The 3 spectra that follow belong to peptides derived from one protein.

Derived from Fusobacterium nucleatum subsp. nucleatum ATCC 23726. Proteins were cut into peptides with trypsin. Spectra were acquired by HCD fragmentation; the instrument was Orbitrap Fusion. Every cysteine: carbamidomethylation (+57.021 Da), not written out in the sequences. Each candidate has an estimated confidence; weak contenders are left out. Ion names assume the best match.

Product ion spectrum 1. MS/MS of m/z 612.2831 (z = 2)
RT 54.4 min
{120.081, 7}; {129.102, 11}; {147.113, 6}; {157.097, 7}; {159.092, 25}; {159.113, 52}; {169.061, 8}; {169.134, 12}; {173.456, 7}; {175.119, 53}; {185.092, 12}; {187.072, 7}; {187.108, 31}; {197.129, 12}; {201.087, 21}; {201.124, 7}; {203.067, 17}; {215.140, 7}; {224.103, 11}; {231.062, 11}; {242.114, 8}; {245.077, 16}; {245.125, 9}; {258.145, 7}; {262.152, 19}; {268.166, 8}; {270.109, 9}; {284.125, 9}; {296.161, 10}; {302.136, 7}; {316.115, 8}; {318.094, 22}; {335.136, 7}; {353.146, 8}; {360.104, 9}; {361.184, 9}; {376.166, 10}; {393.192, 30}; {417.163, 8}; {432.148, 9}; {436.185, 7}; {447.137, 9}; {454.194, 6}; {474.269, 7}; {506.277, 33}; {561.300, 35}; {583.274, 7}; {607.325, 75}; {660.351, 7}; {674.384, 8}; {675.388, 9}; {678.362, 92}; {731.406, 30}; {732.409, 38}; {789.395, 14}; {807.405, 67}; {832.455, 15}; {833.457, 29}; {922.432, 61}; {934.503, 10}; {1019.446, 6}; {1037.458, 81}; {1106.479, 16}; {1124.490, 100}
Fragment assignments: 175.119 = y1 +R, 262.152 = y2 +S, 393.192 = y3 +M, 506.277 = y4 +L, 607.325 = y5 +T, 678.362 = y6 +A, 807.405 = y7 +E, 922.432 = y8 +D, 1037.458 = y9 +D, 1124.490 = y10 +S, 187.108 = b2 +VS, 302.136 = b3 +D, 417.163 = b4 +D, 245.125 = y2-NH3, 376.166 = y3-NH3, 660.351 = y6-H2O, 789.395 = y7-H2O, 1019.446 = y9-H2O, 1106.479 = y10-H2O, 284.125 = b3-H2O, 159.113 = a2, 197.129 = internal TL-H2O, 201.087 = internal EA, 203.067 = internal SD, 215.140 = internal TL, 231.062 = internal DD, 245.077 = internal DE, 316.115 = internal DEA, 318.094 = internal SDD, 360.104 = internal DDE, 447.137 = internal SDDE
Rank 1: VSDDEATLMSR - firm, 99%

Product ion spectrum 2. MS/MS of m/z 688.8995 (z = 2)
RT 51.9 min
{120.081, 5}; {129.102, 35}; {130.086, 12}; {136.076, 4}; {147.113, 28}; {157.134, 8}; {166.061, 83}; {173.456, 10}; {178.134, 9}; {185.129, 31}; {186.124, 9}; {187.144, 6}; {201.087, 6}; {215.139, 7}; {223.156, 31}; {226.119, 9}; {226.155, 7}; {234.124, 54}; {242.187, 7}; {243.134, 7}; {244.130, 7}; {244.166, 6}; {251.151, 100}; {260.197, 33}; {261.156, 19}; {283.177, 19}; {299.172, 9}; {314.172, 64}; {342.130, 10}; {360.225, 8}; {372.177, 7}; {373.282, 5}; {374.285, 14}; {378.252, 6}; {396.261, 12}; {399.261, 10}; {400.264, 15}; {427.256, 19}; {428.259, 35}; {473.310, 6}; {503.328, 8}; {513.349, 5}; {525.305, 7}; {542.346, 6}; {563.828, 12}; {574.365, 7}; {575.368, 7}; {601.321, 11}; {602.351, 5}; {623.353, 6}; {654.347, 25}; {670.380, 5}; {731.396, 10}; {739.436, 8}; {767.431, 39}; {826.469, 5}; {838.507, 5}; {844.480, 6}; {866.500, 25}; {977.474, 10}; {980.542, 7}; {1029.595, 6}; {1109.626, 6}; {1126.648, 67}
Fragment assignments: 147.113 = y1 +K, 261.156 = y2 +N, 360.225 = y3 +V, 473.310 = y4 +I, 602.351 = y5 +E, 731.396 = y6 +E, 844.480 = y7 +I, 1029.595 = y9 +GK, 1126.648 = y10 +P, 563.828 = y10^2, 251.151 = b2 +IH, 129.102 = y1-H2O, 130.086 = y1-NH3, 244.130 = y2-NH3, 826.469 = y7-H2O, 1109.626 = y10-NH3, 623.353 = y11-H2O^2, 223.156 = a2, 283.177 = internal PGK, 372.177 = internal IEE, 396.261 = internal PGKI, 525.305 = internal PGKIE, 654.347 = internal PGKIEE
Rank 1: IHPGKIEEIVNK - firm, 99%

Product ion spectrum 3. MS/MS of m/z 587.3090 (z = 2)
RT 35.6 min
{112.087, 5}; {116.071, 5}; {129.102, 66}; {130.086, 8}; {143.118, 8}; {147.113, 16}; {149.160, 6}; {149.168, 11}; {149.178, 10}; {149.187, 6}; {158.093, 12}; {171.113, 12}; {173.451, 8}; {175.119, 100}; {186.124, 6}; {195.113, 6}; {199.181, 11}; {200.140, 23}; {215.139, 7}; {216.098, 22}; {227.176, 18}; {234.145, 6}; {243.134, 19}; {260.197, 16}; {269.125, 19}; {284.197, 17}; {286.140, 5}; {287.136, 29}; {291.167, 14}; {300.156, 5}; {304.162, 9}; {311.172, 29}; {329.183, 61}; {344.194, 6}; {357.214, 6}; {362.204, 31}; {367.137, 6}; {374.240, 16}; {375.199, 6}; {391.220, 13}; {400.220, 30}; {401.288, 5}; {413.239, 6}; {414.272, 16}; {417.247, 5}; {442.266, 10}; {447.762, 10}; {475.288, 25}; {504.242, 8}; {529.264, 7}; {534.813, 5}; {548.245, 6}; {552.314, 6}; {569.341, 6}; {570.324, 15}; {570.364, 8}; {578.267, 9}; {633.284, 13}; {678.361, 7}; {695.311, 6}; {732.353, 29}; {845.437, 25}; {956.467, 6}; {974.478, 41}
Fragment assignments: 175.119 = y1 +R, 304.162 = y2 +E, 375.199 = y3 +A, 504.242 = y4 +E, 633.284 = y5 +E, 732.353 = y6 +V, 845.437 = y7 +I, 974.478 = y8 +E, 200.140 = b2 +AK, 329.183 = b3 +E, 442.266 = b4 +I, 158.093 = y1-NH3, 287.136 = y2-NH3, 956.467 = y8-H2O, 311.172 = b3-H2O, 414.272 = a4, 215.139 = internal EI-CO, 243.134 = internal EI, 112.087 = Imm-R-NH3
Rank 1: AKEIVEEAER - firm, 99%

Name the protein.
Ribonuclease Y (rny, Q8RHT2).

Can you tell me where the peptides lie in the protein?
AKEIVEEAER (35-44), IHPGKIEEIVNK (267-278), VSDDEATLMSR (467-477).

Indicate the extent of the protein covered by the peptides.
33 of 508 residues, which is 6%.